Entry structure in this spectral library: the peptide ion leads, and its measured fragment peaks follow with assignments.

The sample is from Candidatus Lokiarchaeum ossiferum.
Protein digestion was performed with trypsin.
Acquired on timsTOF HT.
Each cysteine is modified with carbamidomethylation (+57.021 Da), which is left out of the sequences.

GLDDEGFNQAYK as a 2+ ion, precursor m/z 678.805
x=210.097 y=8
x=302.096 y=8 (internal-DEG)
x=310.172 y=9 (y2)
x=352.147 y=12
x=360.101 y=29 (internal-DDE)
x=381.210 y=24 (y3)
x=383.124 y=8
x=401.162 y=9 (b4)
x=417.127 y=16
x=430.155 y=10
x=456.187 y=8
x=474.144 y=12
x=484.207 y=16
x=500.550 y=16
x=502.210 y=24
x=504.753 y=15
x=531.799 y=8
x=543.271 y=9
x=554.752 y=12
x=559.232 y=8
x=563.786 y=11
x=565.234 y=13
x=573.308 y=16
x=576.750 y=11
x=583.345 y=8
x=588.293 y=9
x=595.268 y=12
x=601.297 y=9
x=623.313 y=13 (y5)
x=624.324 y=14
x=626.283 y=9
x=632.540 y=14
x=661.280 y=12
x=669.807 y=10 (p-H2O++)
x=670.294 y=11 (p-NH3++)
x=671.353 y=8
x=673.030 y=9
x=705.347 y=8
x=706.311 y=9
x=733.402 y=9
x=755.357 y=9
x=770.346 y=9
x=770.378 y=19 (y6)
x=787.283 y=9
x=795.031 y=12
x=795.048 y=14
x=821.358 y=10
x=827.401 y=100 (y7)
x=828.394 y=11
x=831.353 y=8
x=925.492 y=9
x=938.435 y=9 (y8-H2O)
x=956.441 y=11 (y8)
x=956.456 y=25
x=957.452 y=27
x=972.499 y=8
x=973.532 y=9
x=978.421 y=9
x=1002.387 y=8
x=1038.439 y=8
x=1071.469 y=33 (y9)
x=1186.444 y=11
x=1186.507 y=32 (y10)
x=1187.491 y=15
ID confidence: high, 99%

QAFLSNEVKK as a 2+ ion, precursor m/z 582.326
x=275.201 y=4
x=283.185 y=5
x=298.178 y=5
x=330.136 y=5
x=347.169 y=11 (b3)
x=404.680 y=4
x=406.213 y=4
x=409.246 y=4 (y7++)
x=410.199 y=5
x=423.185 y=5
x=432.196 y=4
x=437.208 y=4
x=461.250 y=5
x=472.227 y=4
x=473.770 y=6 (y8-H2O++)
x=474.639 y=4
x=481.244 y=22
x=481.749 y=27
x=489.233 y=6
x=515.760 y=5
x=517.300 y=7
x=518.295 y=5 (y9++)
x=530.260 y=4 (b5-NH3)
x=538.705 y=4
x=540.848 y=6
x=544.274 y=5
x=549.787 y=7
x=550.281 y=5
x=550.759 y=5
x=564.823 y=6
x=573.305 y=12
x=573.320 y=61 (p-H2O++)
x=573.817 y=100 (p-NH3++)
x=584.353 y=4
x=617.369 y=7
x=628.298 y=4
x=643.315 y=4 (b6-H2O)
x=647.280 y=6
x=664.310 y=6
x=664.323 y=5
x=666.312 y=6
x=673.368 y=10
x=704.393 y=60 (y6)
x=705.386 y=7
x=763.382 y=6
x=773.369 y=6
x=817.477 y=45 (y7)
x=820.485 y=5
x=844.367 y=6
x=844.389 y=6
x=845.380 y=8
x=855.389 y=4
x=864.414 y=6
x=864.435 y=5
x=871.444 y=5
x=961.481 y=8
x=962.469 y=4
x=962.498 y=4
x=964.547 y=56 (y8)
x=965.529 y=7
x=965.568 y=4
x=999.530 y=10 (b9-H2O)
x=1035.584 y=8 (y9)
x=1035.601 y=4
ID confidence: high, 98%

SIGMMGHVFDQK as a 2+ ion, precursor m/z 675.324
x=239.147 y=6
x=257.159 y=16 (y2-H2O)
x=258.141 y=71 (b3)
x=275.165 y=7
x=313.185 y=9
x=361.188 y=9 (a4)
x=362.159 y=6
x=389.184 y=11 (b4)
x=390.179 y=7
x=390.197 y=12 (y3)
x=481.231 y=26 (y8++)
x=482.244 y=10
x=486.182 y=7
x=486.199 y=6
x=499.228 y=8 (internal-HVFD)
x=502.208 y=13
x=514.192 y=8
x=537.266 y=64 (y4)
x=546.742 y=10
x=546.753 y=13 (y9++)
x=549.729 y=6
x=551.762 y=7
x=566.755 y=7 (y10-NH3++)
x=567.246 y=10
x=575.263 y=100 (y10++)
x=585.256 y=10
x=585.270 y=19
x=613.257 y=28
x=631.802 y=17 (y11++)
x=636.335 y=22 (y5)
x=666.310 y=15 (p-H2O++)
x=685.313 y=6
x=686.312 y=19 (a7)
x=688.288 y=6
x=688.300 y=9
x=714.305 y=35 (b7)
x=760.326 y=12
x=773.388 y=25 (y6)
x=773.403 y=12
x=774.378 y=10
x=785.378 y=16 (a8)
x=813.379 y=28 (b8)
x=815.340 y=7
x=815.367 y=11
x=816.358 y=6
x=819.331 y=6
x=830.415 y=66 (y7)
x=875.354 y=52
x=877.375 y=6
x=944.438 y=6 (y8-NH3)
x=961.435 y=10
x=961.458 y=62 (y8)
x=962.443 y=25
x=1003.415 y=18
x=1020.482 y=8
x=1022.427 y=9
x=1075.471 y=35 (b10)
x=1075.494 y=6
x=1092.497 y=18 (y9)
x=1149.485 y=9
x=1149.518 y=66 (y10)
x=1150.520 y=75 (y10 iso1)
x=1151.506 y=10
x=1204.526 y=7
ID confidence: high, 99%